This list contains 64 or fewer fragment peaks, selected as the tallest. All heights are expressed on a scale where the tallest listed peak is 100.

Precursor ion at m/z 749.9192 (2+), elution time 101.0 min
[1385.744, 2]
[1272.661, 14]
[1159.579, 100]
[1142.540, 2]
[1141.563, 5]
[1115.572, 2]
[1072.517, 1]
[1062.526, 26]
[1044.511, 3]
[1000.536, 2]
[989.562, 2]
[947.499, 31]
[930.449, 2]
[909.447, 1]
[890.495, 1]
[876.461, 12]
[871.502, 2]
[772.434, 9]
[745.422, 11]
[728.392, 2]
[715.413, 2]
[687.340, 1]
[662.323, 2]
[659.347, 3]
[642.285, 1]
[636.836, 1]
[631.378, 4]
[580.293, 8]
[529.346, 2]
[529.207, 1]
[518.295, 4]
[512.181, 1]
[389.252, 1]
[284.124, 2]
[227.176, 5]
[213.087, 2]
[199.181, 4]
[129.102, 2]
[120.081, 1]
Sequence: ILLPDAMNIELTR
P(correct): 99%
Modifications: none
Precursor error: +0.9 ppm
Backbone bonds with an ion: 10 of 12
Source protein: Nebulin (Neb, A0A571BF58)
Protein's organism: Mus musculus
Precursor neutral mass: 1497.824 Da
Interpreted peaks: a2 (199.181); int. PD (213.087); b2 (227.176); int. PDA (284.124); y3 (389.252); y4 (518.295); int. PDAMN (529.207); y10^2 (580.293); y5 (631.378); y11^2 (636.836); y6-NH3 (728.392); y6 (745.422); y7 (876.461); y8 (947.499); y9-H2O (1044.511); y9 (1062.526); y10-H2O (1141.563); y10 (1159.579); y11 (1272.661); y12 (1385.744)

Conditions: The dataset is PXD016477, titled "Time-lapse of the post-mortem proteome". Material from Mus musculus was analysed. Recorded for this sample: strain: CBB6F1; material: mandible (dentary); genotype: wild type; treatment: post-mortem at 21 °C; time: 24 h post-mortem. The protease used was trypsin. Instrument of acquisition: Q Exactive.